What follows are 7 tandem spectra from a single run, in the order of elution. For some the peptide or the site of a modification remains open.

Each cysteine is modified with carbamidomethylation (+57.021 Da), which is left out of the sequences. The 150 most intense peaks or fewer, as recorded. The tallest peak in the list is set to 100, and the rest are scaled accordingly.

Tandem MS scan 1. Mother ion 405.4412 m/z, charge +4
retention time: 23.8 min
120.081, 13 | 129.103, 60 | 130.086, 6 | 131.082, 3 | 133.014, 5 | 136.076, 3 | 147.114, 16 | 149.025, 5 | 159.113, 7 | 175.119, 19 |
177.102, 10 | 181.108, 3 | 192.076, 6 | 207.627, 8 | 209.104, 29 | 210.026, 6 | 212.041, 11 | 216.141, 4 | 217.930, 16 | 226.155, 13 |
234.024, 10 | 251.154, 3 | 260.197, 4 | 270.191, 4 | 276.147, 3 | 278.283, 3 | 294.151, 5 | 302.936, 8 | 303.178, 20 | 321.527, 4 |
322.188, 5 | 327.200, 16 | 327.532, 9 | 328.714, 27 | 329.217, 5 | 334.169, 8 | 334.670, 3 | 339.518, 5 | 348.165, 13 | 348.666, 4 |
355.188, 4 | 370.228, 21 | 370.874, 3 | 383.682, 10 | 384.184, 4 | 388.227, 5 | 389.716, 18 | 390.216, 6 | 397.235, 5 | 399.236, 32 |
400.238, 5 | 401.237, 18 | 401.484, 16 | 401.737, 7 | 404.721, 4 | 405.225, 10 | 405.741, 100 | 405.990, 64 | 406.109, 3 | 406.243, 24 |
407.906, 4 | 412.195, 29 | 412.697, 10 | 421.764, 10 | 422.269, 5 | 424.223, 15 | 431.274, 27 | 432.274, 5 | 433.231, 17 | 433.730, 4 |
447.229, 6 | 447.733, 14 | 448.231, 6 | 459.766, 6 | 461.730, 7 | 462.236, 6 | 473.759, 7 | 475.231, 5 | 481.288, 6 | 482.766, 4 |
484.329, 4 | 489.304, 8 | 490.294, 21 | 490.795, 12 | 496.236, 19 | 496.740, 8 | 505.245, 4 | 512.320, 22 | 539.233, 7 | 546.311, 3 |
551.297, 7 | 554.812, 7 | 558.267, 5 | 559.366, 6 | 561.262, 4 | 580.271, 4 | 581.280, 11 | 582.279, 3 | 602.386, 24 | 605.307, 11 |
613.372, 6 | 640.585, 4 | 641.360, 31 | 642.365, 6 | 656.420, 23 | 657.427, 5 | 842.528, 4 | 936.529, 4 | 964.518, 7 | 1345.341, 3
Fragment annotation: 147.11 y1 +K, 294.15 y2 +M[Oxidation], 539.23 y4 +NM, 558.27 b6, 348.17 b7 2+ +H, 383.68 b8 2+ +A, 412.20 b9 2+ +G, 461.73 b10 2+ +V, 505.25 b11 2+ +S, 129.10 y1-H2O, 130.09 y1-NH3, 496.24 b11-H2O 2+, 348.67 b7 2+ 13C, 384.18 b8 2+ 13C, 412.70 b9 2+ 13C, 462.24 b10 2+ 13C, 496.74 b11-H2O 2+ 13C
Putative IDs:
#1 SRADAGHAGVSANMM[Oxidation]K, probability 0.75
#2 SRADAGHAGVSANM[Oxidation]MK, probability 0.10
The doubt is over which residue is modified.
Probable second peptide in the scan: RLEIEHSVPKKQR [z=4] - 175.12 y1, 270.19 b2, 303.18 y2, 399.24 b3, 431.27 y3, 512.32 b4, 559.37 y4, 641.36 b5, 656.42 y5, 842.53 y7, 964.52 b8

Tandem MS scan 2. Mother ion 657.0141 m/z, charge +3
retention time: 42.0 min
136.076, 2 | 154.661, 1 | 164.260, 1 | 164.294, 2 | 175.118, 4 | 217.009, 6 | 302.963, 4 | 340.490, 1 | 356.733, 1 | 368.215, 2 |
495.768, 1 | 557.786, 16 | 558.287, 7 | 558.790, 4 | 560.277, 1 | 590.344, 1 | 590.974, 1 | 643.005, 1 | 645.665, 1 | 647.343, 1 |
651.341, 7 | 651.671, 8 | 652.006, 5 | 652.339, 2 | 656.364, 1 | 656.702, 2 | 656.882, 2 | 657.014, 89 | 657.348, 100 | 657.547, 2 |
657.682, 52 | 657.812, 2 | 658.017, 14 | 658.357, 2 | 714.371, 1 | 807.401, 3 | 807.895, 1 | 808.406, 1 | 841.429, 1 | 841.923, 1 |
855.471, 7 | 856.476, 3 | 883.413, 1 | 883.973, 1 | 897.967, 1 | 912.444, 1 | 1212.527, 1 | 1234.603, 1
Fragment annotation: 175.12 y1 +R, 368.22 y5 2+, 557.79 y8 2+ +YSE, 714.37 y11 2+ +VVD, 807.40 y13 2+ +GE, 855.47 b8, 1234.60 b11 +YSE, 841.43 b14 2+ +QYR, 897.97 b15 2+ +I, 590.34 y4-NH3, 912.44 y15-NH3 2+, 651.34 precursor-NH3 3+, 657.01 precursor 3+, 136.08 imm(Y), 558.29 y8 2+ 13C, 558.79 y8 2+ 13C2, 651.67 precursor-NH3 3+ 13C, 652.01 precursor-NH3 3+ 13C2, 652.34 precursor-NH3 3+ 13C3, 657.35 precursor 3+ 13C, 657.68 precursor 3+ 13C2, 658.02 precursor 3+ 13C3, 807.90 y13 2+ 13C, 856.48 b8 13C
Putative IDs:
#1 KARGEVVDYSEQYRIR, probability 0.90
Modifications: none | Precursor error: +1.4 ppm | Explained intensity: 89%

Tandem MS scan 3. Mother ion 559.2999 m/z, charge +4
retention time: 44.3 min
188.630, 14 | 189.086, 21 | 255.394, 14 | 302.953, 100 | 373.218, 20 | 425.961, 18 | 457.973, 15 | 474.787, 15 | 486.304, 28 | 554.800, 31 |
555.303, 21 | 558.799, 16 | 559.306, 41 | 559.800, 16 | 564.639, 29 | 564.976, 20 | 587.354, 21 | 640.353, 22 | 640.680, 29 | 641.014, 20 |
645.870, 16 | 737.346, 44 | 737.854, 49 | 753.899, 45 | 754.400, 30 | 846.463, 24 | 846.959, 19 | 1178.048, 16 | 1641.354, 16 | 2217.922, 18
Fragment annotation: 373.22 y3 +TPR, 486.30 y4 +L, 587.35 y5 +T, 645.87 y12 2+, 753.90 y14 2+ +SE, 846.46 y16 2+ +GK, 564.64 y16 3+, 640.35 y18 3+ +NL, 189.09 a2, 554.80 precursor-H2O 4+, 564.98 y16 3+ 13C, 754.40 y14 2+ 13C, 846.96 y16 2+ 13C
Putative IDs:
#1 ESVNLGKSEGFKAGDKTLTPR, probability 0.90
Modifications: none | Precursor error: +0.1 ppm | Explained intensity: 41%

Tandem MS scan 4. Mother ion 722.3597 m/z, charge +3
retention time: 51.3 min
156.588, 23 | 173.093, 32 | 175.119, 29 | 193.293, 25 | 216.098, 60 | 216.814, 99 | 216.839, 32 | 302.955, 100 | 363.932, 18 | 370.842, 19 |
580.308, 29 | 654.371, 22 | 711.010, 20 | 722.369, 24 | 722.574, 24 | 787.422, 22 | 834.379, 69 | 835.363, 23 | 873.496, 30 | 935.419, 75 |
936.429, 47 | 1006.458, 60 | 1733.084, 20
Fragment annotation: 175.12 y1 +R, 834.38 y7, 935.42 y8 +T, 1006.46 y9 +A, 216.10 b2 +SQ, 580.31 b11 2+, 936.43 y8 13C
Putative IDs:
#1 SQPKVYISANAATGDEQVMR, probability 0.90
Modifications: none | Precursor error: -0.5 ppm | Explained intensity: 41%

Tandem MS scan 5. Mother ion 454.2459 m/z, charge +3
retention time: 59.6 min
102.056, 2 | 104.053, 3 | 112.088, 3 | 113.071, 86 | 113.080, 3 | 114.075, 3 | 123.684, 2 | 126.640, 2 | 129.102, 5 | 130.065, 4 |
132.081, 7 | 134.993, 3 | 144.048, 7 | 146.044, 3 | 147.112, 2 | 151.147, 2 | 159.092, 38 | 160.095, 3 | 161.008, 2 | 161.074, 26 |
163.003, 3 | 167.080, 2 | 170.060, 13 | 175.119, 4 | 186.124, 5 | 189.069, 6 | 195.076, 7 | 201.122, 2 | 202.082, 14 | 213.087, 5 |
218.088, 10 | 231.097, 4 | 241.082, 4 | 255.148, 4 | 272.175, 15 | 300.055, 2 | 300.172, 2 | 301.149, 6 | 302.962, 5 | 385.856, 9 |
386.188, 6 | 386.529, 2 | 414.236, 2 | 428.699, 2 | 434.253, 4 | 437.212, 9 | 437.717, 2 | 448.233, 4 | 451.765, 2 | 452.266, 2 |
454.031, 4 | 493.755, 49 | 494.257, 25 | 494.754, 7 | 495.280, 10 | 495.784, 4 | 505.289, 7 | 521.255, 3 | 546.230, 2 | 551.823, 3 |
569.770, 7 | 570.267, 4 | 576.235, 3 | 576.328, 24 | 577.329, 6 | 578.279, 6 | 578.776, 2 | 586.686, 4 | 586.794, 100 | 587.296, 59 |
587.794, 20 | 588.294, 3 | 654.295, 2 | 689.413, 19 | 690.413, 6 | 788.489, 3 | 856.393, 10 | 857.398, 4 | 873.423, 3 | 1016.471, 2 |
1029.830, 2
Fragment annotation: 147.11 y1 +K, 434.25 y3 +MR, 505.29 y4 +A, 576.33 y5 +A, 689.41 y6 +L, 451.77 y8 2+ +NV, 495.28 y9 2+ +S, 551.82 y10 2+ +L, 129.10 y1-H2O, 241.08 b2-H2O, 102.06 a1, 231.10 a2, 104.05 imm(M), 112.09 imm(R-NH3), 495.78 y9 2+ 13C, 577.33 y5 13C, 690.41 y6 13C
Putative IDs:
#1 EELSNVLAAMRK, probability 0.90
Modifications: none | Precursor error: -1.6 ppm | Explained intensity: 14%

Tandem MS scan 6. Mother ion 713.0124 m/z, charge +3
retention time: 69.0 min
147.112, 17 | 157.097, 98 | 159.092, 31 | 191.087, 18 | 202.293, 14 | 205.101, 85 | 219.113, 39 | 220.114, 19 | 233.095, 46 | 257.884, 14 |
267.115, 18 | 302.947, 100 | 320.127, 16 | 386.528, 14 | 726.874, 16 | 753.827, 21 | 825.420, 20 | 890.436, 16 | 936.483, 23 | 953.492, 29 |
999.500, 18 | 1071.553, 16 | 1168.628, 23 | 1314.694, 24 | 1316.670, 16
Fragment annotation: 147.11 y1 +K, 953.49 y8, 1314.69 y11 +FTI, 233.10 b2 +TM, 320.13 b3 +S, 205.10 a2, 159.09 imm(W)
Putative IDs:
#1 TMSMSVDAFTIQGHLWQGK, probability 0.90
Modifications: none | Precursor error: +1.0 ppm | Explained intensity: 33%

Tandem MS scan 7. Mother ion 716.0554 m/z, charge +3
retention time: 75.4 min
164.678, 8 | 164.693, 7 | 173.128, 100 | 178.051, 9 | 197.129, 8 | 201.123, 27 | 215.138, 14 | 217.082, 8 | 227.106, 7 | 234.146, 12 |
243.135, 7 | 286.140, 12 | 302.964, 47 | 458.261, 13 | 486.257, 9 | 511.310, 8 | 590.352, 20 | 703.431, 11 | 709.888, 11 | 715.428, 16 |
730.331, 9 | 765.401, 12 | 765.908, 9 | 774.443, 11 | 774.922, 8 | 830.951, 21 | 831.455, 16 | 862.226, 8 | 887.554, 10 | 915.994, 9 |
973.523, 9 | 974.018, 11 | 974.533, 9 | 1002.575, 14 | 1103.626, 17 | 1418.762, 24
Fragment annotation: 234.15 y2 +SK, 590.35 y5 +LKD, 703.43 y6 +I, 887.55 y8 +LA, 1002.58 y9 +D, 1103.63 y10 +T, 1418.76 y13 +SDL, 709.89 y13 2+, 830.95 y15 2+ +LE, 915.99 y17 2+ +GL, 973.52 y18 2+ +D, 201.12 b2 +SL, 486.26 b5 +DGL, 765.40 y14-H2O 2+, 173.13 a2, 458.26 a5, 197.13 internal LT-H2O, 215.14 internal LT, 217.08 internal ES, 243.14 internal LE, 286.14 internal LDG, 765.91 y14-H2O 2+ 13C, 831.46 y15 2+ 13C, 974.02 y18 2+ 13C
Putative IDs:
#1 SLDGLLESDLTDLAILKDSK, probability 0.99
Modifications: none | Precursor error: +1.3 ppm | Explained intensity: 73%

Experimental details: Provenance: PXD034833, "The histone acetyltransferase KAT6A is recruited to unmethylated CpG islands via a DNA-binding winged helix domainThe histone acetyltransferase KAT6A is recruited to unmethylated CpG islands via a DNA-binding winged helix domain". The sample is from Homo sapiens. Affinity purification–mass spectrometry to identify interaction partners of the histone acetyltransferase KAT6A. FLAG-HA-tagged wild-type KAT6A, a winged helix WH1 KQ-AA DNA-binding mutant and a FLAG-HA-GFP control were stably expressed in HEK293 cells and immunoprecipitated, in biological triplicates. Conditions of this sample: strain: HEK293; material: cells; extract: FLAG immunoprecipitation. Enzymatic digestion was performed using trypsin. Fragmentation: HCD; instrument: Q Exactive HF.